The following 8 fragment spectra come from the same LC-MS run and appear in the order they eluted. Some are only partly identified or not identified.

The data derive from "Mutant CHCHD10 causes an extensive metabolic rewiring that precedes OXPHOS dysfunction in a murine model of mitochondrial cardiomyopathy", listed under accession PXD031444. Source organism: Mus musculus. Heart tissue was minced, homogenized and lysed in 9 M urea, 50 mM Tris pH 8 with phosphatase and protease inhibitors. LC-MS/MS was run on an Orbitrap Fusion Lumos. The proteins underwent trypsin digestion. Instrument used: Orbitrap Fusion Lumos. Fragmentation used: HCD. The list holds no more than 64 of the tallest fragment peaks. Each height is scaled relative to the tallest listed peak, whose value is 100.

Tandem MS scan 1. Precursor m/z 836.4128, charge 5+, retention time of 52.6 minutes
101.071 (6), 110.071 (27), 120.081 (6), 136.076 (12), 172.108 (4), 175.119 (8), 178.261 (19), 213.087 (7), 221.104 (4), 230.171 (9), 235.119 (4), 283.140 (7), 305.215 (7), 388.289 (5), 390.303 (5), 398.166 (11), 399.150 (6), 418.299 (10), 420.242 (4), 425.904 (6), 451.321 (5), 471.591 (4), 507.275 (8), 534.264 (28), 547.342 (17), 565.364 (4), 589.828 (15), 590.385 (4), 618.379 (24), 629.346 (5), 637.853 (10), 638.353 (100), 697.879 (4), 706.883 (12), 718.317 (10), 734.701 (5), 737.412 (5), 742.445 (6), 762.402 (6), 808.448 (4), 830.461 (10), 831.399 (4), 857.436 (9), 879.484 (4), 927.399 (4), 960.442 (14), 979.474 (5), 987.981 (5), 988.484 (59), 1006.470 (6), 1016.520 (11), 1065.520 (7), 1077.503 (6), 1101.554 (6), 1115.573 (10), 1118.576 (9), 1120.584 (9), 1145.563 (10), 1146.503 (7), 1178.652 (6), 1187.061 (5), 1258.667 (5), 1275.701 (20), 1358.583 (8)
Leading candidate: [TMTpro]-LEAPDADELPRSDFDPGQDTYQHPPK[TMTpro]DSSGQR at M+1
Conf.: 0.95
Formula: C167[13C]14H276N46[15N]4O63
Ions assigned:
101.071 6 Q immonium
110.071 27 H immonium
120.081 6 F immonium
136.076 12 Y immonium
172.108 4 n/a
175.119 8 y1
178.261 19 n/a
213.087 7 internal PD
221.104 4 n/a
230.171 9 n/a
235.119 4 internal HP
283.140 7 internal PGQ
305.215 7 whole tag
388.289 5 n/a
390.303 5 a1
398.166 11 internal DPGQ
399.150 6 internal PDAD
418.299 10 b1
420.242 4 n/a
425.904 6 y9^3
451.321 5 n/a
471.591 4 y10^3
507.275 8 n/a
534.264 28 y5
547.342 17 b2
565.364 4 n/a
589.828 15 y8^2
590.385 4 a3
618.379 24 b3
629.346 5 y9-H2O^2
637.853 10 n/a
638.353 100 y9^2
697.879 4 y10-H2O^2
706.883 12 y10^2
718.317 10 internal PRSDFD
734.701 5 y17^3
737.412 5 n/a
742.445 6 internal PPK[TMTpro]D
762.402 6 y11-NH3^2
808.448 4 n/a
830.461 10 b5
831.399 4 n/a
857.436 9 b13^2
879.484 4 n/a
927.399 4 n/a
960.442 14 n/a
979.474 5 b15-H2O^2
987.981 5 n/a
988.484 59 b15^2
1006.470 6 n/a
1016.520 11 b7
1065.520 7 b17^2
1077.503 6 n/a
1101.554 6 y17^2
1115.573 10 n/a
1118.576 9 n/a
1120.584 9 n/a
1145.563 10 b8
1146.503 7 n/a
1178.652 6 y8
1187.061 5 b19^2
1258.667 5 n/a
1275.701 20 y9
1358.583 8 n/a

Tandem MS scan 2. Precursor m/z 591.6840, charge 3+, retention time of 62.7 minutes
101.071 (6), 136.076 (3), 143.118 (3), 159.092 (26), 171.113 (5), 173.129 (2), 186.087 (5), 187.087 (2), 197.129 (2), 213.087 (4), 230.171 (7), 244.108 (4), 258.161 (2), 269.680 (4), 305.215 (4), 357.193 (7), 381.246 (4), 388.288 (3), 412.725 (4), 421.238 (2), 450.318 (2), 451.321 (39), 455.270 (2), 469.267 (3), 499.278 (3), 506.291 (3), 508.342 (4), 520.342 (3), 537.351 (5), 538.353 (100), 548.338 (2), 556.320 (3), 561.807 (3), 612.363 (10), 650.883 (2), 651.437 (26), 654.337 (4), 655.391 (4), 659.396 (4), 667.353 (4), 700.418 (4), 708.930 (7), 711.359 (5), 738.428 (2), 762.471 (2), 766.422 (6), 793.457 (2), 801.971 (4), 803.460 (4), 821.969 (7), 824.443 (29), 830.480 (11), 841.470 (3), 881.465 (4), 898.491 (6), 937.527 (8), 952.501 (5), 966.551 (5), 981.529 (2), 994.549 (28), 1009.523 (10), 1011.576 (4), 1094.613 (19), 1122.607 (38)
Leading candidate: LGWVRPDLGQLSK[TMTpro]
Conf.: 0.99
Formula: C75[13C]7H134N20[15N]2O21
Ions assigned:
101.071 6 Q immonium
136.076 3 n/a
143.118 3 a2
159.092 26 W immonium
171.113 5 b2
173.129 2 n/a
186.087 5 internal GQ
187.087 2 n/a
197.129 2 n/a
213.087 4 internal PD
230.171 7 n/a
244.108 4 internal GW
258.161 2 n/a
269.680 4 y2^2
305.215 4 whole tag
357.193 7 b3
381.246 4 y4-H2O^2
388.288 3 n/a
412.725 4 b7^2
421.238 2 n/a
450.318 2 n/a
451.321 39 y1
455.270 2 n/a
469.267 3 b8^2
499.278 3 internal GWVR
506.291 3 n/a
508.342 4 n/a
520.342 3 y2-H2O
537.351 5 n/a
538.353 100 y2
548.338 2 n/a
556.320 3 n/a
561.807 3 b10^2
612.363 10 b5
650.883 2 y9-NH3^2
651.437 26 y3
654.337 4 n/a
655.391 4 n/a
659.396 4 y9^2
667.353 4 n/a
700.418 4 y10-NH3^2
708.930 7 y10^2
711.359 5 n/a
738.428 2 n/a
762.471 2 y4-NH3
766.422 6 n/a
793.457 2 y11-NH3^2
801.971 4 y11^2
803.460 4 n/a
821.969 7 y12-NH3^2
824.443 29 b7
830.480 11 y12^2
841.470 3 n/a
881.465 4 n/a
898.491 6 n/a
937.527 8 b8
952.501 5 n/a
966.551 5 a9
981.529 2 n/a
994.549 28 b9
1009.523 10 n/a
1011.576 4 n/a
1094.613 19 a10
1122.607 38 b10

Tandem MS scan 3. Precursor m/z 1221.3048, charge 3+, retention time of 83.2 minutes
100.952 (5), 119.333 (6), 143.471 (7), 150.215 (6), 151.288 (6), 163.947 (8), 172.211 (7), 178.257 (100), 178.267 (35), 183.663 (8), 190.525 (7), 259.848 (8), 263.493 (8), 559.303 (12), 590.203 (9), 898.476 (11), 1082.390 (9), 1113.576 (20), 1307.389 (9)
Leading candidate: [TMTpro]-GLTDEDGLEPTIDK[TMTpro]PLEDSQPLEMVGPR at M+2
Conf.: 0.60
Ions assigned:
100.952 5 n/a
119.333 6 n/a
143.471 7 n/a
150.215 6 n/a
151.288 6 n/a
163.947 8 n/a
172.211 7 n/a
178.257 100 n/a
178.267 35 n/a
183.663 8 n/a
190.525 7 n/a
259.848 8 n/a
263.493 8 n/a
559.303 12 y5
590.203 9 n/a
898.476 11 y8
1082.390 9 n/a
1113.576 20 y10
1307.389 9 n/a

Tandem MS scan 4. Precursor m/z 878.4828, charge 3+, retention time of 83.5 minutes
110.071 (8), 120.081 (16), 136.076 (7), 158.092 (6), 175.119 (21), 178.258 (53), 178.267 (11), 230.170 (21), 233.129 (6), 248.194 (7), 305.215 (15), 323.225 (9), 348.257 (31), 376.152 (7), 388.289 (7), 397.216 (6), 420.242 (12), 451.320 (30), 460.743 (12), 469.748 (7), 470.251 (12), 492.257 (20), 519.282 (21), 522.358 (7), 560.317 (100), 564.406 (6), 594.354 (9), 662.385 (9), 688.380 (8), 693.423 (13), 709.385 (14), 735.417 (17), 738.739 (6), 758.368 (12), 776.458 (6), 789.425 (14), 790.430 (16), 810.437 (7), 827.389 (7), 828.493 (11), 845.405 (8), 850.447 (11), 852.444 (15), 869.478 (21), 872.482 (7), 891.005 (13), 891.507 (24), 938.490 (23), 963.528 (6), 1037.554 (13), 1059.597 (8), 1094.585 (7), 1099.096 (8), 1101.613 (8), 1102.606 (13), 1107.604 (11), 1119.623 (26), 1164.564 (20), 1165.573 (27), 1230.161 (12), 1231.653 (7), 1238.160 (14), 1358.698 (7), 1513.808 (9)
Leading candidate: [TMTpro]-DGFIDK[TMTpro]NDLRDTFAALGR at M+1
Conf.: 0.85
Formula: C104[13C]14H188N28[15N]4O35
Ions assigned:
110.071 8 n/a
120.081 16 F immonium
136.076 7 n/a
158.092 6 y1-NH3
175.119 21 y1
178.258 53 n/a
178.267 11 n/a
230.170 21 n/a
233.129 6 n/a
248.194 7 n/a
305.215 15 whole tag
323.225 9 n/a
348.257 31 n/a
376.152 7 n/a
388.289 7 n/a
397.216 6 n/a
420.242 12 b1
451.320 30 n/a
460.743 12 n/a
469.748 7 n/a
470.251 12 n/a
492.257 20 n/a
519.282 21 n/a
522.358 7 n/a
560.317 100 y10^2
564.406 6 n/a
594.354 9 n/a
662.385 9 internal DK[TMTpro]N
688.380 8 n/a
693.423 13 n/a
709.385 14 n/a
735.417 17 y7
738.739 6 n/a
758.368 12 n/a
776.458 6 n/a
789.425 14 n/a
790.430 16 n/a
810.437 7 n/a
827.389 7 n/a
828.493 11 n/a
845.405 8 n/a
850.447 11 y8
852.444 15 b5
869.478 21 n/a
872.482 7 prec-NH3^3
891.005 13 y13^2
891.507 24 y13^2 iso1
938.490 23 n/a
963.528 6 n/a
1037.554 13 n/a
1059.597 8 n/a
1094.585 7 n/a
1099.096 8 n/a
1101.613 8 y10-H2O
1102.606 13 y10-NH3
1107.604 11 n/a
1119.623 26 y10
1164.564 20 n/a
1165.573 27 n/a
1230.161 12 n/a
1231.653 7 n/a
1238.160 14 n/a
1358.698 7 n/a
1513.808 9 b8

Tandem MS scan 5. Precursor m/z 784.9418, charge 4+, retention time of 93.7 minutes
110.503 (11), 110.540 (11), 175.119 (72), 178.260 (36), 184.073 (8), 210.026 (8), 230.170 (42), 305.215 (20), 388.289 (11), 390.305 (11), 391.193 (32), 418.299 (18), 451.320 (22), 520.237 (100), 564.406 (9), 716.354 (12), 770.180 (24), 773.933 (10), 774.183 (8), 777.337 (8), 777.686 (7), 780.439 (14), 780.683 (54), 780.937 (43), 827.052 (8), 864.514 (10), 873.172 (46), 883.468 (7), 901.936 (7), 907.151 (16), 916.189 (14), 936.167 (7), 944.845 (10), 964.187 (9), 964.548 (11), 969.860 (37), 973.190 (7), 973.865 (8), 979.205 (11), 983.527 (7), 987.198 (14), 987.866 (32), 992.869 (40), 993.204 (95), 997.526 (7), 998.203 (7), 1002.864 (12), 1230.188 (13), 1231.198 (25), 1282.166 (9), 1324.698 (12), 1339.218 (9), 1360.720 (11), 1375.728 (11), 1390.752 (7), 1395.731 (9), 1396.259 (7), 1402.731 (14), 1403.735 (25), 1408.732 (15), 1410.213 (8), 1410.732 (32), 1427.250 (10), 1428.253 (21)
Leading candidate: [TMTpro]-LATALQK[TMTpro]LEEAEK[TMTpro]AADESER and a sodium ion in place of a proton (+21.982 Da), position not fixed by the fragments
Conf.: 0.40
Ions assigned:
110.503 11 n/a
110.540 11 n/a
175.119 72 y1
178.260 36 n/a
184.073 8 n/a
210.026 8 n/a
230.170 42 n/a
305.215 20 whole tag
388.289 11 n/a
390.305 11 a1
391.193 32 y3
418.299 18 b1
451.320 22 n/a
520.237 100 y4
564.406 9 n/a
716.354 12 n/a
770.180 24 n/a
773.933 10 n/a
774.183 8 n/a
777.337 8 y7
777.686 7 n/a
780.439 14 prec-H2O^4
780.683 54 prec-NH3^4
780.937 43 prec-NH3^4 iso1
827.052 8 n/a
864.514 10 b10^2
873.172 46 b16^3
883.468 7 y18^3
901.936 7 y13^2
907.151 16 y19^3
916.189 14 b17^3
936.167 7 n/a
944.845 10 n/a
964.187 9 n/a
964.548 11 b12^2
969.860 37 n/a
973.190 7 n/a
973.865 8 n/a
979.205 11 n/a
983.527 7 n/a
987.198 14 n/a
987.866 32 n/a
992.869 40 n/a
993.204 95 n/a
997.526 7 n/a
998.203 7 n/a
1002.864 12 n/a
1230.188 13 n/a
1231.198 25 n/a
1282.166 9 n/a
1324.698 12 y18^2
1339.218 9 n/a
1360.720 11 n/a
1375.728 11 n/a
1390.752 7 n/a
1395.731 9 n/a
1396.259 7 n/a
1402.731 14 n/a
1403.735 25 n/a
1408.732 15 n/a
1410.213 8 n/a
1410.732 32 n/a
1427.250 10 n/a
1428.253 21 n/a

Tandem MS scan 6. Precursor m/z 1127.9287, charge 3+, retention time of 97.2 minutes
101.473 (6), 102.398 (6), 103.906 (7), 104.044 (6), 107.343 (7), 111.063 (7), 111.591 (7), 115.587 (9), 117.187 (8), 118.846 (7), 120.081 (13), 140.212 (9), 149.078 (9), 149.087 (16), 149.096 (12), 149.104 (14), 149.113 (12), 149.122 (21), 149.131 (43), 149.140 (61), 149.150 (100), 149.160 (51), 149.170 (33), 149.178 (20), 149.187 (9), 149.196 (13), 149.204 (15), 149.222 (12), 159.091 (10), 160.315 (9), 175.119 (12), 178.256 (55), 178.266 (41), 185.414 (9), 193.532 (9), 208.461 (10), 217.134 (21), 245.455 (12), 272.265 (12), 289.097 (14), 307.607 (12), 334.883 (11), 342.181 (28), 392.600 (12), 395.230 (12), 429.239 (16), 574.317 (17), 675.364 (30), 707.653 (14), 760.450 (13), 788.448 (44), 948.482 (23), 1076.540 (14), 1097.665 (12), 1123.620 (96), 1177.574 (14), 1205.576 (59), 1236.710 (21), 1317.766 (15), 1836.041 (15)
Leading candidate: [TMTpro]-GPDTIC[Carbamidomethyl]QEPPFPTWTLLPTAHSQTLLR at M+1
Conf.: 0.90
Formula: C147[13C]7H239N37[15N]2O44S
Ions assigned:
101.473 6 n/a
102.398 6 n/a
103.906 7 n/a
104.044 6 n/a
107.343 7 n/a
111.063 7 n/a
111.591 7 n/a
115.587 9 n/a
117.187 8 n/a
118.846 7 n/a
120.081 13 F immonium
140.212 9 n/a
149.078 9 n/a
149.087 16 n/a
149.096 12 n/a
149.104 14 n/a
149.113 12 n/a
149.122 21 n/a
149.131 43 n/a
149.140 61 n/a
149.150 100 n/a
149.160 51 n/a
149.170 33 n/a
149.178 20 n/a
149.187 9 n/a
149.196 13 n/a
149.204 15 n/a
149.222 12 n/a
159.091 10 W immonium
160.315 9 n/a
175.119 12 y1
178.256 55 n/a
178.266 41 n/a
185.414 9 n/a
193.532 9 n/a
208.461 10 n/a
217.134 21 n/a
245.455 12 n/a
272.265 12 n/a
289.097 14 n/a
307.607 12 n/a
334.883 11 n/a
342.181 28 internal PPF
392.600 12 n/a
395.230 12 n/a
429.239 16 n/a
574.317 17 b3
675.364 30 b4
707.653 14 n/a
760.450 13 a5
788.448 44 b5
948.482 23 b6
1076.540 14 b7
1097.665 12 n/a
1123.620 96 y10
1177.574 14 n/a
1205.576 59 b8
1236.710 21 y11
1317.766 15 n/a
1836.041 15 n/a

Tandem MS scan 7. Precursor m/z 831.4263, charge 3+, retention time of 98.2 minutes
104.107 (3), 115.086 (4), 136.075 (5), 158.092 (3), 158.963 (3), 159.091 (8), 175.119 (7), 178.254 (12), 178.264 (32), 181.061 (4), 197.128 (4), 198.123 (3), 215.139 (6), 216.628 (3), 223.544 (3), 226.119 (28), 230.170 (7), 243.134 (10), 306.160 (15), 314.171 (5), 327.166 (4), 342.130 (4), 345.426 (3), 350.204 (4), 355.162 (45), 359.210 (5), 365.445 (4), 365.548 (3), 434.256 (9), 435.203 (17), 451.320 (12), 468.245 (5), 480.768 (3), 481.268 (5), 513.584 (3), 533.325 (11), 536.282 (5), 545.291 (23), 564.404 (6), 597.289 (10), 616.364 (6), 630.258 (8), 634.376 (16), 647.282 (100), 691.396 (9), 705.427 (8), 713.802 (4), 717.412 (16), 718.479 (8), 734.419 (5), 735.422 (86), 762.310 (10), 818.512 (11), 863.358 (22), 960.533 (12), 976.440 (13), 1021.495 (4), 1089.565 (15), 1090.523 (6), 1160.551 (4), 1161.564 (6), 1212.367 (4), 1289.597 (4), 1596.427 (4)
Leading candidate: [TMTpro]-EVTTPQELEALITDPDEMR at M+1
Conf.: 0.99
Formula: C100[13C]7H176N24[15N]2O39S
Ions assigned:
104.107 3 n/a
115.086 4 n/a
136.075 5 n/a
158.092 3 y1-NH3
158.963 3 n/a
159.091 8 n/a
175.119 7 y1
178.254 12 n/a
178.264 32 n/a
181.061 4 n/a
197.128 4 internal IT-H2O
198.123 3 internal PQ-CO
215.139 6 internal IT
216.628 3 n/a
223.544 3 n/a
226.119 28 internal PQ
230.170 7 n/a
243.134 10 internal EL
306.160 15 y2
314.171 5 internal LEA
327.166 4 internal TPQ
342.130 4 internal PDE
345.426 3 n/a
350.204 4 n/a
355.162 45 internal PQE
359.210 5 n/a
365.445 4 n/a
365.548 3 n/a
434.256 9 b1
435.203 17 y3
451.320 12 n/a
468.245 5 internal PQEL
480.768 3 n/a
481.268 5 n/a
513.584 3 n/a
533.325 11 b2
536.282 5 n/a
545.291 23 n/a
564.404 6 n/a
597.289 10 internal PQELE
616.364 6 b3-H2O
630.258 8 y5-NH3
634.376 16 b3
647.282 100 y5
691.396 9 n/a
705.427 8 n/a
713.802 4 n/a
717.412 16 b4-H2O
718.479 8 n/a
734.419 5 n/a
735.422 86 b4
762.310 10 y6
818.512 11 n/a
863.358 22 y7
960.533 12 b6
976.440 13 y8
1021.495 4 n/a
1089.565 15 b7
1090.523 6 n/a
1160.551 4 n/a
1161.564 6 n/a
1212.367 4 n/a
1289.597 4 y11
1596.427 4 n/a

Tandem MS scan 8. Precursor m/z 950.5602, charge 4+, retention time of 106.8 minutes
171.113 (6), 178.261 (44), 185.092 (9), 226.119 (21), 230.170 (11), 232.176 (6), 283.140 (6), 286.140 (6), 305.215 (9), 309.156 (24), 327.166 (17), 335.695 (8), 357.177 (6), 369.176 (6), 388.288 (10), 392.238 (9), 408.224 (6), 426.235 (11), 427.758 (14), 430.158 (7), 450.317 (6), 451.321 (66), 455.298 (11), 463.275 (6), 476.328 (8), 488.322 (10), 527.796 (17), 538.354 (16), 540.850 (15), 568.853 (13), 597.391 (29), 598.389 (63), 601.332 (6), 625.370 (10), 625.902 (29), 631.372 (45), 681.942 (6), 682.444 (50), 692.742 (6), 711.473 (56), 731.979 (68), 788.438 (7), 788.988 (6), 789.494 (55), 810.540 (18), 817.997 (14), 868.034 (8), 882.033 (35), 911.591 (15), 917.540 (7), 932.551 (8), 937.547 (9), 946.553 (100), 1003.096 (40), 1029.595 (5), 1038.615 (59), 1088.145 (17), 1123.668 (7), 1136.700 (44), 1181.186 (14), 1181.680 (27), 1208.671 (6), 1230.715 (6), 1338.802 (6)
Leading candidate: [TMTpro]-TLK[TMTpro]ELGLVDGQELAVADVTTPQTVLFK[TMTpro] at M+1
Conf.: 0.99
Formula: C154[13C]21H292N34[15N]6O51
Ions assigned:
171.113 6 internal LG
178.261 44 n/a
185.092 9 n/a
226.119 21 internal PQ
230.170 11 n/a
232.176 6 n/a
283.140 6 n/a
286.140 6 internal VAD
305.215 9 whole tag
309.156 24 internal TPQ-H2O
327.166 17 internal TPQ
335.695 8 n/a
357.177 6 internal AVAD
369.176 6 n/a
388.288 10 n/a
392.238 9 n/a
408.224 6 n/a
426.235 11 internal PQTV
427.758 14 n/a
430.158 7 internal DGQE
450.317 6 n/a
451.321 66 y1
455.298 11 n/a
463.275 6 n/a
476.328 8 b3^2
488.322 10 n/a
527.796 17 n/a
538.354 16 n/a
540.850 15 b4^2
568.853 13 y7^2
597.391 29 b5^2
598.389 63 y2
601.332 6 n/a
625.370 10 n/a
625.902 29 b6^2
631.372 45 n/a
681.942 6 n/a
682.444 50 b7^2
692.742 6 n/a
711.473 56 y3
731.979 68 b8^2
788.438 7 n/a
788.988 6 n/a
789.494 55 b9^2
810.540 18 y4
817.997 14 b10^2
868.034 8 n/a
882.033 35 b11^2
911.591 15 y5
917.540 7 n/a
932.551 8 n/a
937.547 9 b12-H2O^2
946.553 100 b12^2
1003.096 40 b13^2
1029.595 5 n/a
1038.615 59 b14^2
1088.145 17 b15^2
1123.668 7 b16^2
1136.700 44 y7
1181.186 14 b17^2
1181.680 27 b17^2 iso1
1208.671 6 n/a
1230.715 6 b18^2
1338.802 6 y9